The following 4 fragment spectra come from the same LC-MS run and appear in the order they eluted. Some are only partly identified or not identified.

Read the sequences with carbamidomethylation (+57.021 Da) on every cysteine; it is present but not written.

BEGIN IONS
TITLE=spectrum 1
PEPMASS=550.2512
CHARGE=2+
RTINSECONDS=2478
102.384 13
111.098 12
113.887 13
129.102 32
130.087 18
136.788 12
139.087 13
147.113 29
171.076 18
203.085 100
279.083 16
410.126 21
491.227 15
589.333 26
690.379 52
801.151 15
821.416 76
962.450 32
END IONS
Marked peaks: y1 (147.113); y6 (589.333); y7 (690.379); y8 (821.416); b2 (279.083); b3 (410.126); y1-H2O (129.102); y1-NH3 (130.087)
Match: MM[Oxidation]MTSGQAVK
Conf.: 0.50
Next best: M[Oxidation]MMTSGQAVK 0.40
Positional isomers that this scan does not fully resolve.

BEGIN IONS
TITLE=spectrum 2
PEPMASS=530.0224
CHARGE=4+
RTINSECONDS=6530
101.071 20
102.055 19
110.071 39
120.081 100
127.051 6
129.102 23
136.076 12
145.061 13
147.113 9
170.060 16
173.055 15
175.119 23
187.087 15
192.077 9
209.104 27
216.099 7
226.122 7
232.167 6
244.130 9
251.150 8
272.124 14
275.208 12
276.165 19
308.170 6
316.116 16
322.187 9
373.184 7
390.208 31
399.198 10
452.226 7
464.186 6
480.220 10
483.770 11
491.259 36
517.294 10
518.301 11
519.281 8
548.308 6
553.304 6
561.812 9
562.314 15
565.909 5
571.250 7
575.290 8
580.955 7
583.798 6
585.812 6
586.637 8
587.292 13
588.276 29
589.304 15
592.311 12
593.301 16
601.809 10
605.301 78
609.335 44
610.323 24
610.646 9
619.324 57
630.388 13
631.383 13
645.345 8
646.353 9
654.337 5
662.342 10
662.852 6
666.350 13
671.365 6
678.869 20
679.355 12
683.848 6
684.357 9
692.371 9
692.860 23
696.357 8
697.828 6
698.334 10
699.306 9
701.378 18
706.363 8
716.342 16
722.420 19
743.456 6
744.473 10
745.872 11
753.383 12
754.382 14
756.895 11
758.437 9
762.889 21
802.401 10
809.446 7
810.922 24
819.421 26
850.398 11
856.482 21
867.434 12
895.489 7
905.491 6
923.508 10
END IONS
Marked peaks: y1 (175.119); y2 (276.165); y3 (390.208); y4 (491.259); y5 (605.301); y12^2 (762.889); y13^2 (819.421); y14^3 (592.311); b2 (173.055); b3 (272.124); b5 (480.220); b6 (593.301); b10^2 (562.314); b11^2 (619.324); b12^2 (692.860); b13^2 (756.895); y3-NH3 (373.184); y5-H2O (587.292); y5-NH3 (588.276); y6-NH3 (716.342); y11-NH3^2 (697.828); y12-NH3^2 (754.382); y13-NH3^2 (810.922); b6-H2O (575.290); b10-H2O^2 (553.304); b11-H2O^2 (610.323); b12-H2O^2 (683.848); b12-NH3^2 (684.357); a2 (145.061); a3 (244.130); a5 (452.226); precursor^3 (706.363); internal-AH (209.104); internal-NT (216.099); internal-HL (251.150); internal-VAH (308.170); internal-AHL (322.187); Q immonium (101.071); H immonium (110.071); F immonium (120.081)
Match: DGVAHLLNRFNFQNTNTR
Conf.: 0.99

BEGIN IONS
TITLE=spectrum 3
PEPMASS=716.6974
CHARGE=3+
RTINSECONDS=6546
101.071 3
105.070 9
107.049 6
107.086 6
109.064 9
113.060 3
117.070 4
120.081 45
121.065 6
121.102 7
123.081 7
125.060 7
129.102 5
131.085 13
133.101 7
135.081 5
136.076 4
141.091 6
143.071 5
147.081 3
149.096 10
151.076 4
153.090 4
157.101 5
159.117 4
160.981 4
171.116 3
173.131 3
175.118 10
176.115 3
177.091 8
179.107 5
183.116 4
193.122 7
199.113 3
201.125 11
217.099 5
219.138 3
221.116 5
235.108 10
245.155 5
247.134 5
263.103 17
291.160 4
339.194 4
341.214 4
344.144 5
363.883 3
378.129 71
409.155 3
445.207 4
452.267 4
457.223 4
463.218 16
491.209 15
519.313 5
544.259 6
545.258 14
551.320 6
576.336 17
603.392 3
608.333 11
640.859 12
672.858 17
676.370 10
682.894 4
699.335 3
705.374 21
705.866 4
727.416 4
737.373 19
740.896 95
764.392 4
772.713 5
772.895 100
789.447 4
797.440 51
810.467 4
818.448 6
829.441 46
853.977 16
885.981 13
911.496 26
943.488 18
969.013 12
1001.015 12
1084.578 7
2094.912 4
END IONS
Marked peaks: y1 (175.118); y9^2 (551.320); y10^2 (608.333); y11^2 (672.858); y12^2 (737.373); y13^2 (772.895); y14^2 (829.441); y15^2 (885.981); y16^2 (943.488); y17^2 (1001.015); b2 (263.103); b3 (378.129); b4 (491.209); y6-NH3 (727.416); y9-NH3 (1084.578); y9-CH4SO^2 (519.313); y10-CH4SO^2 (576.336); y11-CH4SO^2 (640.859); y12-CH4SO^2 (705.374); y13-CH4SO^2 (740.896); y13-NH3^2 (764.392); y14-CH4SO^2 (797.440); y15-CH4SO^2 (853.977); y16-CH4SO^2 (911.496); y17-CH4SO^2 (969.013); a2 (235.108); a4 (463.218); internal-DDL (344.144); Q immonium (101.071); F immonium (120.081)
Match: FDDLIAEENPIM[Oxidation]QTALRR
Conf.: 0.99

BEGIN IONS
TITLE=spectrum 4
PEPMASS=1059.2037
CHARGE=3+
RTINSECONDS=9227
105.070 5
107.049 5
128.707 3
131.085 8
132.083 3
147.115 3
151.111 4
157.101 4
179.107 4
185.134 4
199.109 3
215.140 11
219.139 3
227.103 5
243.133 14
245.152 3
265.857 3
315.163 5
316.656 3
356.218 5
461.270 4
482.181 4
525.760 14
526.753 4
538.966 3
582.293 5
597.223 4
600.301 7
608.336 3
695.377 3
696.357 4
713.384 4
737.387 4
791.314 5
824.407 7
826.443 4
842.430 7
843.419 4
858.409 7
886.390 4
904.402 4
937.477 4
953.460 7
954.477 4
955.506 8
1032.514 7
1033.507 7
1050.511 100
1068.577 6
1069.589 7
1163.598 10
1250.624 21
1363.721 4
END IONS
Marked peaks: y1 (147.115); y4 (461.270); y5 (608.336); y6 (737.387); y7 (824.407); y8 (953.460); y9 (1050.511); y9^2 (525.760); y10 (1163.598); y10^2 (582.293); y11 (1250.624); y12 (1363.721); b2 (243.133); b3 (356.218); b8 (842.430); b9 (955.506); b10 (1068.577); y9-H2O (1032.514); a2 (215.140); internal-PE-CO (199.109); internal-PE (227.103); b10 M+1 (1069.589)
Match: EIIGSLNDLINSLNDSNLSIPESEFNSIK
Conf.: 0.99

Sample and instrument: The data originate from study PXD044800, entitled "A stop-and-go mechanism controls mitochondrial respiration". In terms of species, the sample is from Saccharomyces cerevisiae. Sample conditions: material: mitochondria. Enzyme: trypsin. Data were collected on Orbitrap Exploris 480.